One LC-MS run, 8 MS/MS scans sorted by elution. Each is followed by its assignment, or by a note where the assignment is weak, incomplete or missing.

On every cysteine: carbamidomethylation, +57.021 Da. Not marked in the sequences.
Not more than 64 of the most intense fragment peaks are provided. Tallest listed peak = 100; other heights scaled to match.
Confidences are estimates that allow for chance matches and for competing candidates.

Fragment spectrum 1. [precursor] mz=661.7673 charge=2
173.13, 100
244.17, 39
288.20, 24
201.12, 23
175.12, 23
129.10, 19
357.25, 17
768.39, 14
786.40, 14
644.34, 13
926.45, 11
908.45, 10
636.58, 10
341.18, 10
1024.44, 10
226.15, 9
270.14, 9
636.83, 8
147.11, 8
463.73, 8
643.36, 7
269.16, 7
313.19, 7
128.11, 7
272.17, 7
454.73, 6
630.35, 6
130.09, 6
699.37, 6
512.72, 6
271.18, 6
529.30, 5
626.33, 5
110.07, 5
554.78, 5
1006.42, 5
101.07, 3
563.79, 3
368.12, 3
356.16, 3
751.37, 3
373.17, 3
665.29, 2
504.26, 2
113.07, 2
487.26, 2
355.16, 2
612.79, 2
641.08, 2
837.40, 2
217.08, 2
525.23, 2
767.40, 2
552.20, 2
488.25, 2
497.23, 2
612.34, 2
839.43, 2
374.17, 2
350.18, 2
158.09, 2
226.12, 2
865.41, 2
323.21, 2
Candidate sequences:
1. TVS(+79.97)ASS(+79.97)TGDLPK | 0.75
2. TVS(+79.97)AS(+79.97)STGDLPK | 0.20
Localization is not certain.
Fragment assignments (first sequence):
173.13, 100 [a_2]
244.17, 39 [y_2]
288.20, 24 [?]
201.12, 23 [b_2]
175.12, 23 [?]
129.10, 19 [y_1-H2O]
357.25, 17 [y_3]
768.39, 14 [?]
786.40, 14 [y_8-H3PO4]
644.34, 13 [?]
926.45, 11 [?]
908.45, 10 [?]
636.58, 10 [?]
341.18, 10 [b_4-H3PO4]
1024.44, 10 [y_10-H3PO4]
226.15, 9 [y_2-H2O]
270.14, 9 [b_3-H3PO4]
636.83, 8 [?]
147.11, 8 [y_1]
463.73, 8 [?]
643.36, 7 [?]
269.16, 7 [?]
313.19, 7 [?]
128.11, 7 [?]
272.17, 7 [?]
454.73, 6 [?]
630.35, 6 [y_6]
130.09, 6 [y_1-NH3]
699.37, 6 [y_7-H3PO4]
512.72, 6 [y_10-H3PO4++]
271.18, 6 [?]
529.30, 5 [y_5]
626.33, 5 [?]
110.07, 5 [?]
554.78, 5 [?]
1006.42, 5 [?]
101.07, 3 [?]
563.79, 3 [?]
368.12, 3 [b_3]
356.16, 3 [?]
751.37, 3 [?]
373.17, 3 [?]
665.29, 2 [?]
504.26, 2 [?]
113.07, 2 [?]
487.26, 2 [?]
355.16, 2 [?]
612.79, 2 [?]
641.08, 2 [?]
837.40, 2 [?]
217.08, 2 [?]
525.23, 2 [?]
767.40, 2 [?]
552.20, 2 [?]
488.25, 2 [?]
497.23, 2 [?]
612.34, 2 [y_6-H2O]
839.43, 2 [?]
374.17, 2 [?]
350.18, 2 [y_7-H3PO4++]
158.09, 2 [?]
226.12, 2 [?]
865.41, 2 [?]
323.21, 2 [?]

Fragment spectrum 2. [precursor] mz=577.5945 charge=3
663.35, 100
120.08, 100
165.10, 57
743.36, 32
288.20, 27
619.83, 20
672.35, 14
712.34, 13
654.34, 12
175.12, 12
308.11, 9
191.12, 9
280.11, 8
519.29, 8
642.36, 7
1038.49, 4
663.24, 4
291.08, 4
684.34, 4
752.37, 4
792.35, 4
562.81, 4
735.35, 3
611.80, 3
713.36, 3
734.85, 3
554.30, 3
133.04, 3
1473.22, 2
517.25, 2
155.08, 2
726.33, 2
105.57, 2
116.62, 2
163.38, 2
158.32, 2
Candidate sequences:
1. FCSNSGRLS(+79.97)GPAELR | 0.95
Fragment assignments:
663.35, 100 [y_13-H3PO4++]
120.08, 100 [Imm-F]
165.10, 57 [?]
743.36, 32 [y_14-H3PO4++]
288.20, 27 [y_2]
619.83, 20 [y_12-H3PO4++]
672.35, 14 [?]
712.34, 13 [y_13++]
654.34, 12 [?]
175.12, 12 [y_1]
308.11, 9 [b_2]
191.12, 9 [?]
280.11, 8 [a_2]
519.29, 8 [y_10-H3PO4++]
642.36, 7 [y_6]
1038.49, 4 [?]
663.24, 4 [?]
291.08, 4 [?]
684.34, 4 [?]
752.37, 4 [?]
792.35, 4 [y_14++]
562.81, 4 [y_11-H3PO4++]
735.35, 3 [?]
611.80, 3 [y_11++]
713.36, 3 [?]
734.85, 3 [?]
554.30, 3 [?]
133.04, 3 [Imm-C(cam)]
1473.22, 2 [?]
517.25, 2 [?]
155.08, 2 [int. GP]
726.33, 2 [?]
105.57, 2 [?]
116.62, 2 [?]
163.38, 2 [?]
158.32, 2 [?]

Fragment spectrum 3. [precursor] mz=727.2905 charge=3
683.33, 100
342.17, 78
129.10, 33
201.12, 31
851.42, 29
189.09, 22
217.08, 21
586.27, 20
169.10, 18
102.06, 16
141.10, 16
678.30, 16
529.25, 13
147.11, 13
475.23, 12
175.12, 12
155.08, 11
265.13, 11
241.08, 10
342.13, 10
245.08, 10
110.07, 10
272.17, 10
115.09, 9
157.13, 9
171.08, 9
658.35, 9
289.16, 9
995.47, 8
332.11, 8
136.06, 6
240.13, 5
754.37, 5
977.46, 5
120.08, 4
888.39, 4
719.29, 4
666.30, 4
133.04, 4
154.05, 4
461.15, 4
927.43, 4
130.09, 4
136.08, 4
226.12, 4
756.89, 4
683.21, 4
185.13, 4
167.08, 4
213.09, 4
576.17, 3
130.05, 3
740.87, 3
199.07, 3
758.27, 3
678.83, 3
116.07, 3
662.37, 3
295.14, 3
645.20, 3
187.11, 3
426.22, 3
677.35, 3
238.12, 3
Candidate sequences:
1. SEDEDSLEEAGS(+79.97)PAPGPCPR | 0.65
2. SEDEDS(+79.97)LEEAGSPAPGPCPR | 0.35
Localization is not certain.
Fragment assignments (first sequence):
683.33, 100 [y_6]
342.17, 78 [y_6++]
129.10, 33 [?]
201.12, 31 [int. SL]
851.42, 29 [y_8]
189.09, 22 [a_2]
217.08, 21 [b_2]
586.27, 20 [y_5]
169.10, 18 [int. PA]
102.06, 16 [Imm-E]
141.10, 16 [int. PA-CO]
678.30, 16 [?]
529.25, 13 [y_4]
147.11, 13 [?]
475.23, 12 [?]
175.12, 12 [y_1]
155.08, 11 [int. PG]
265.13, 11 [y_4++]
241.08, 10 [?]
342.13, 10 [?]
245.08, 10 [int. ED]
110.07, 10 [?]
272.17, 10 [y_2]
115.09, 9 [?]
157.13, 9 [?]
171.08, 9 [?]
658.35, 9 [?]
289.16, 9 [?]
995.47, 8 [?]
332.11, 8 [b_3]
136.06, 6 [?]
240.13, 5 [?]
754.37, 5 [y_7]
977.46, 5 [y_10-H3PO4]
120.08, 4 [?]
888.39, 4 [?]
719.29, 4 [?]
666.30, 4 [y_6-NH3]
133.04, 4 [Imm-C(cam)]
154.05, 4 [?]
461.15, 4 [b_4]
927.43, 4 [?]
130.09, 4 [?]
136.08, 4 [?]
226.12, 4 [int. APG]
756.89, 4 [?]
683.21, 4 [?]
185.13, 4 [?]
167.08, 4 [?]
213.09, 4 [?]
576.17, 3 [b_5]
130.05, 3 [?]
740.87, 3 [?]
199.07, 3 [b_2-H2O]
758.27, 3 [b_7-H2O]
678.83, 3 [?]
116.07, 3 [?]
662.37, 3 [?]
295.14, 3 [?]
645.20, 3 [b_6-H2O]
187.11, 3 [?]
426.22, 3 [y_8++]
677.35, 3 [?]
238.12, 3 [?]

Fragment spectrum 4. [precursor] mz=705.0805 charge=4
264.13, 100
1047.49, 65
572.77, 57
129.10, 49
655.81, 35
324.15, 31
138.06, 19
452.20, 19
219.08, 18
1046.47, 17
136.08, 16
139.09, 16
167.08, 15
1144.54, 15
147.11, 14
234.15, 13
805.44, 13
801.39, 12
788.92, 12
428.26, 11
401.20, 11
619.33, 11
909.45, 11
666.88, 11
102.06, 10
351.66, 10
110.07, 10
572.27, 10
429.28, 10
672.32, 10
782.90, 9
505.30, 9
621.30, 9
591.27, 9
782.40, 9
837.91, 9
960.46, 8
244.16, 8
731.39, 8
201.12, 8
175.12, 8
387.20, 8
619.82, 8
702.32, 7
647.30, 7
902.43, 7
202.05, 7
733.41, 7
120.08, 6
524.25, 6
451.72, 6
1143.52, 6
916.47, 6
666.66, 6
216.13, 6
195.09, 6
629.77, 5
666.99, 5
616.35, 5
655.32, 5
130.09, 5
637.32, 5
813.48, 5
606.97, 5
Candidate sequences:
1. SKGHYEVTGS(+79.97)DDETGKLQGSGVSLASK | 0.90
Fragment assignments:
264.13, 100 [?]
1047.49, 65 [?]
572.77, 57 [?]
129.10, 49 [y_1-H2O]
655.81, 35 [?]
324.15, 31 [?]
138.06, 19 [?]
452.20, 19 [?]
219.08, 18 [?]
1046.47, 17 [?]
136.08, 16 [Imm-Y]
139.09, 16 [?]
167.08, 15 [?]
1144.54, 15 [?]
147.11, 14 [y_1]
234.15, 13 [y_2]
805.44, 13 [y_9]
801.39, 12 [b_7]
788.92, 12 [y_16++]
428.26, 11 [?]
401.20, 11 [b_7++]
619.33, 11 [?]
909.45, 11 [y_19-H3PO4++]
666.88, 11 [y_14++]
102.06, 10 [Imm-E]
351.66, 10 [b_6++]
110.07, 10 [Imm-H]
572.27, 10 [b_11-H3PO4++]
429.28, 10 [?]
672.32, 10 [?]
782.90, 9 [?]
505.30, 9 [y_5]
621.30, 9 [?]
591.27, 9 [?]
782.40, 9 [?]
837.91, 9 [y_17-NH3++]
960.46, 8 [?]
244.16, 8 [?]
731.39, 8 [y_15++]
201.12, 8 [y_4-NH3++]
175.12, 8 [?]
387.20, 8 [?]
619.82, 8 [?]
702.32, 7 [b_6]
647.30, 7 [?]
902.43, 7 [b_8]
202.05, 7 [?]
733.41, 7 [?]
120.08, 6 [?]
524.25, 6 [?]
451.72, 6 [b_8++]
1143.52, 6 [b_11-H3PO4]
916.47, 6 [y_10-NH3]
666.66, 6 [?]
216.13, 6 [b_2]
195.09, 6 [?]
629.77, 5 [b_12-H3PO4++]
666.99, 5 [?]
616.35, 5 [y_13++]
655.32, 5 [?]
130.09, 5 [y_1-NH3]
637.32, 5 [?]
813.48, 5 [?]
606.97, 5 [?]

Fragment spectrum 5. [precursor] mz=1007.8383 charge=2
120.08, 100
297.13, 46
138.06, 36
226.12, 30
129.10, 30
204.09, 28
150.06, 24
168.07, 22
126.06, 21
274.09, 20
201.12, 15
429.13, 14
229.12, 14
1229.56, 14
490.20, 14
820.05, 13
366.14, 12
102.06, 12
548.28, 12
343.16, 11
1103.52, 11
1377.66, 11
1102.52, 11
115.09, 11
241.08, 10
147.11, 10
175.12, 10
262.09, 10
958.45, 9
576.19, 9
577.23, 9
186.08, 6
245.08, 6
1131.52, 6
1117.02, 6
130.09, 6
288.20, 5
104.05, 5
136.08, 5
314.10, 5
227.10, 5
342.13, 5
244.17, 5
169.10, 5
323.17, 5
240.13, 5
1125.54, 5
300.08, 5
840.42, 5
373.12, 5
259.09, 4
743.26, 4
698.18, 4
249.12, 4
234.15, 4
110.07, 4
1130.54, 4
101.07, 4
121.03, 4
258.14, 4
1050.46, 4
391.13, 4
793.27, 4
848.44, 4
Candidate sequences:
1. VENM(+15.99)SS(+79.97)NQDGNDSDEFM | 0.65
2. VENM(+15.99)SSNQDGNDS(+79.97)DEFM | 0.15
3. VENM(+15.99)S(+79.97)SNQDGNDSDEFM | 0.05
Localization is not certain.
Fragment assignments (first sequence):
120.08, 100 [Imm-F]
297.13, 46 [y_2]
138.06, 36 [?]
226.12, 30 [?]
129.10, 30 [?]
204.09, 28 [?]
150.06, 24 [y_1]
168.07, 22 [?]
126.06, 21 [?]
274.09, 20 [?]
201.12, 15 [a_2]
429.13, 14 [?]
229.12, 14 [b_2]
1229.56, 14 [?]
490.20, 14 [b_4]
820.05, 13 [?]
366.14, 12 [?]
102.06, 12 [Imm-E]
548.28, 12 [?]
343.16, 11 [b_3]
1103.52, 11 [?]
1377.66, 11 [?]
1102.52, 11 [?]
115.09, 11 [?]
241.08, 10 [?]
147.11, 10 [?]
175.12, 10 [?]
262.09, 10 [?]
958.45, 9 [?]
576.19, 9 [?]
577.23, 9 [b_5]
186.08, 6 [?]
245.08, 6 [?]
1131.52, 6 [?]
1117.02, 6 [?]
130.09, 6 [?]
288.20, 5 [?]
104.05, 5 [Imm-M]
136.08, 5 [?]
314.10, 5 [?]
227.10, 5 [?]
342.13, 5 [?]
244.17, 5 [?]
169.10, 5 [?]
323.17, 5 [?]
240.13, 5 [?]
1125.54, 5 [?]
300.08, 5 [?]
840.42, 5 [?]
373.12, 5 [?]
259.09, 4 [?]
743.26, 4 [y_6]
698.18, 4 [?]
249.12, 4 [?]
234.15, 4 [?]
110.07, 4 [?]
1130.54, 4 [?]
101.07, 4 [Imm-Q]
121.03, 4 [?]
258.14, 4 [?]
1050.46, 4 [?]
391.13, 4 [int. ENM(+15.99)]
793.27, 4 [?]
848.44, 4 [?]

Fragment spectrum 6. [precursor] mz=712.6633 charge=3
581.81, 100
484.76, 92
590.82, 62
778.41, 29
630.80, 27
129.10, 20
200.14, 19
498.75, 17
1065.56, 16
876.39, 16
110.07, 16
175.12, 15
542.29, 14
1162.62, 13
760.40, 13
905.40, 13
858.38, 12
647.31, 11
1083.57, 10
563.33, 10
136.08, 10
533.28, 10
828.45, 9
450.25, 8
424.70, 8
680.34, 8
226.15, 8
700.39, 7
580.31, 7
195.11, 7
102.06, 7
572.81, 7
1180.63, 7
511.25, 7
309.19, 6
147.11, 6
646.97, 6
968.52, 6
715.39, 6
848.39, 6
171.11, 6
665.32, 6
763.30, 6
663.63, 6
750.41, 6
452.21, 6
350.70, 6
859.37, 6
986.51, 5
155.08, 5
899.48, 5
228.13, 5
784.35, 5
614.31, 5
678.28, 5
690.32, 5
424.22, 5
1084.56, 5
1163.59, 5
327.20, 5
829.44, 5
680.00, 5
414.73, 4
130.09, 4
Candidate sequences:
1. TPKDS(+79.97)PGIPPS(+79.97)AGAHQLFR | 0.85
2. T(+79.97)PKDSPGIPPS(+79.97)AGAHQLFR | 0.15
Localization is not certain.
Fragment assignments (first sequence):
581.81, 100 [y_11-H3PO4++]
484.76, 92 [y_9-H3PO4++]
590.82, 62 [?]
778.41, 29 [b_8-H3PO4]
630.80, 27 [y_11++]
129.10, 20 [?]
200.14, 19 [?]
498.75, 17 [?]
1065.56, 16 [y_10-H3PO4]
876.39, 16 [b_8]
110.07, 16 [Imm-H]
175.12, 15 [y_1]
542.29, 14 [?]
1162.62, 13 [y_11-H3PO4]
760.40, 13 [?]
905.40, 13 [?]
858.38, 12 [b_8-H2O]
647.31, 11 [?]
1083.57, 10 [?]
563.33, 10 [y_4]
136.08, 10 [?]
533.28, 10 [y_10-H3PO4++]
828.45, 9 [y_7]
450.25, 8 [y_8++]
424.70, 8 [?]
680.34, 8 [?]
226.15, 8 [int. PK]
700.39, 7 [y_5]
580.31, 7 [?]
195.11, 7 [int. PP]
102.06, 7 [?]
572.81, 7 [?]
1180.63, 7 [?]
511.25, 7 [b_5-H3PO4]
309.19, 6 [b_3-H2O]
147.11, 6 [?]
646.97, 6 [?]
968.52, 6 [y_9-H3PO4]
715.39, 6 [y_14-H3PO4++]
848.39, 6 [a_8]
171.11, 6 [a_2]
665.32, 6 [b_7-H3PO4]
763.30, 6 [b_7]
663.63, 6 [?]
750.41, 6 [?]
452.21, 6 [?]
350.70, 6 [y_5++]
859.37, 6 [?]
986.51, 5 [?]
155.08, 5 [int. PG]
899.48, 5 [y_8]
228.13, 5 [?]
784.35, 5 [?]
614.31, 5 [?]
678.28, 5 [?]
690.32, 5 [?]
424.22, 5 [b_4-H2O]
1084.56, 5 [?]
1163.59, 5 [?]
327.20, 5 [b_3]
829.44, 5 [?]
680.00, 5 [precursor-H3PO4+++]
414.73, 4 [y_7++]
130.09, 4 [?]

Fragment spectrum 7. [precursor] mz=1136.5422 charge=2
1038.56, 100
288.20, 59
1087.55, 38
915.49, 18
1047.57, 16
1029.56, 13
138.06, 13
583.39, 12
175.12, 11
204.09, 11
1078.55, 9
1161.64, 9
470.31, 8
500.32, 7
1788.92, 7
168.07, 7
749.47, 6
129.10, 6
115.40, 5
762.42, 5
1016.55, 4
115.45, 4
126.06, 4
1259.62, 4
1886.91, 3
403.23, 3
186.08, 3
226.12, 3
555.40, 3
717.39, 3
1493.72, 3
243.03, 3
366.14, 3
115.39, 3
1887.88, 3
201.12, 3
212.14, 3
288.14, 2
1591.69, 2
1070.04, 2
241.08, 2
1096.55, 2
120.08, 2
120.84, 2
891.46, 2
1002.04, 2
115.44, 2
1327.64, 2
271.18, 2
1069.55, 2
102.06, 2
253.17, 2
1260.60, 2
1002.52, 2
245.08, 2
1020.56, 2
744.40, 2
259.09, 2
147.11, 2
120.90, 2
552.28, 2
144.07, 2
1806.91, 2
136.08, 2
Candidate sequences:
1. TVIRLPS(+79.97)GSGAAS(+79.97)PTGSAVDIR | 0.50
2. TVIRLPS(+79.97)GS(+79.97)GAASPTGSAVDIR | 0.35
3. TVIRLPSGS(+79.97)GAAS(+79.97)PTGSAVDIR | 0.05
Localization is not certain.
Fragment assignments (first sequence):
1038.56, 100 [?]
288.20, 59 [y_2]
1087.55, 38 [precursor-H3PO4++]
915.49, 18 [y_9]
1047.57, 16 [?]
1029.56, 13 [?]
138.06, 13 [?]
583.39, 12 [b_5]
175.12, 11 [y_1]
204.09, 11 [?]
1078.55, 9 [?]
1161.64, 9 [?]
470.31, 8 [b_4]
500.32, 7 [?]
1788.92, 7 [?]
168.07, 7 [?]
749.47, 6 [b_7-H3PO4]
129.10, 6 [?]
115.40, 5 [?]
762.42, 5 [?]
1016.55, 4 [?]
115.45, 4 [?]
126.06, 4 [?]
1259.62, 4 [b_13-H3PO4]
1886.91, 3 [b_20-H3PO4]
403.23, 3 [y_3]
186.08, 3 [?]
226.12, 3 [?]
555.40, 3 [a_5]
717.39, 3 [y_7]
1493.72, 3 [?]
243.03, 3 [?]
366.14, 3 [?]
115.39, 3 [?]
1887.88, 3 [?]
201.12, 3 [b_2]
212.14, 3 [?]
288.14, 2 [?]
1591.69, 2 [?]
1070.04, 2 [?]
241.08, 2 [?]
1096.55, 2 [?]
120.08, 2 [?]
120.84, 2 [?]
891.46, 2 [?]
1002.04, 2 [?]
115.44, 2 [?]
1327.64, 2 [?]
271.18, 2 [y_2-NH3]
1069.55, 2 [?]
102.06, 2 [?]
253.17, 2 [?]
1260.60, 2 [?]
1002.52, 2 [?]
245.08, 2 [?]
1020.56, 2 [?]
744.40, 2 [?]
259.09, 2 [?]
147.11, 2 [?]
120.90, 2 [?]
552.28, 2 [?]
144.07, 2 [?]
1806.91, 2 [?]
136.08, 2 [?]

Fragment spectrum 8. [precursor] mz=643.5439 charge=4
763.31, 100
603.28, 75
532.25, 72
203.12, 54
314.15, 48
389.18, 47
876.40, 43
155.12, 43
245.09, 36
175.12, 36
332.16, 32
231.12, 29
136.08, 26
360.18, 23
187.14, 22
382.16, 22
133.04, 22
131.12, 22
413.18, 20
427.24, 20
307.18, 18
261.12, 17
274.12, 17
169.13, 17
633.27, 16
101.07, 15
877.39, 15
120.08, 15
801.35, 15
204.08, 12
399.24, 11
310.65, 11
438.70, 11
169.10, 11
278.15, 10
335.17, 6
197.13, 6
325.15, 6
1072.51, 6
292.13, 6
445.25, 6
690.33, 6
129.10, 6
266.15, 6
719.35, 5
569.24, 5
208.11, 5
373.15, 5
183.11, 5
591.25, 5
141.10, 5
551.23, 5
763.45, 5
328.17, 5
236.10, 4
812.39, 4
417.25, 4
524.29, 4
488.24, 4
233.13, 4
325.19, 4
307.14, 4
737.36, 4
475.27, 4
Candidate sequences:
1. VMTIPYQPM(+15.99)PASS(+79.97)PVICAGGQDR | 0.60
2. VMTIPYQPM(+15.99)PAS(+79.97)SPVICAGGQDR | 0.25
3. VMTIPY(+79.97)QPM(+15.99)PASSPVICAGGQDR | 0.05
Localization is not certain.
Fragment assignments (first sequence):
763.31, 100 [y_7]
603.28, 75 [y_6]
532.25, 72 [y_5]
203.12, 54 [a_2]
314.15, 48 [b_3-H2O]
389.18, 47 [int. PYQ]
876.40, 43 [y_8]
155.12, 43 [?]
245.09, 36 [int. PM(+15.99)]
175.12, 36 [y_1]
332.16, 32 [b_3]
231.12, 29 [b_2]
136.08, 26 [Imm-Y]
360.18, 23 [?]
187.14, 22 [?]
382.16, 22 [y_7++]
133.04, 22 [Imm-C(cam)]
131.12, 22 [?]
413.18, 20 [int. PM(+15.99)PA]
427.24, 20 [b_4-H2O]
307.18, 18 [?]
261.12, 17 [int. PY]
274.12, 17 [int. IC]
169.13, 17 [int. PV-CO]
633.27, 16 [int. PYQPM(+15.99)]
101.07, 15 [Imm-Q]
877.39, 15 [?]
120.08, 15 [?]
801.35, 15 [?]
204.08, 12 [?]
399.24, 11 [?]
310.65, 11 [?]
438.70, 11 [y_8++]
169.10, 11 [int. PA]
278.15, 10 [?]
335.17, 6 [?]
197.13, 6 [int. PV]
325.15, 6 [?]
1072.51, 6 [y_10]
292.13, 6 [int. YQ]
445.25, 6 [b_4]
690.33, 6 [?]
129.10, 6 [?]
266.15, 6 [?]
719.35, 5 [?]
569.24, 5 [?]
208.11, 5 [?]
373.15, 5 [y_7-H2O++]
183.11, 5 [?]
591.25, 5 [?]
141.10, 5 [int. PA-CO]
551.23, 5 [?]
763.45, 5 [?]
328.17, 5 [?]
236.10, 4 [?]
812.39, 4 [?]
417.25, 4 [a_4]
524.29, 4 [b_5-H2O]
488.24, 4 [y_9++]
233.13, 4 [int. PY-CO]
325.19, 4 [?]
307.14, 4 [?]
737.36, 4 [?]
475.27, 4 [?]

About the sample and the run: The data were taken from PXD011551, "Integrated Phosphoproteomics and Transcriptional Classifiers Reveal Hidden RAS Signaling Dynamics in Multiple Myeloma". Derived from Homo sapiens. The sample: health: multiple myeloma; strain: AMO-1; extract: phosphopeptide enrichment (Fe3+-IMAC). Digestion was done with trypsin. Tandem mass spectra were obtained on Q Exactive Plus by means of HCD fragmentation.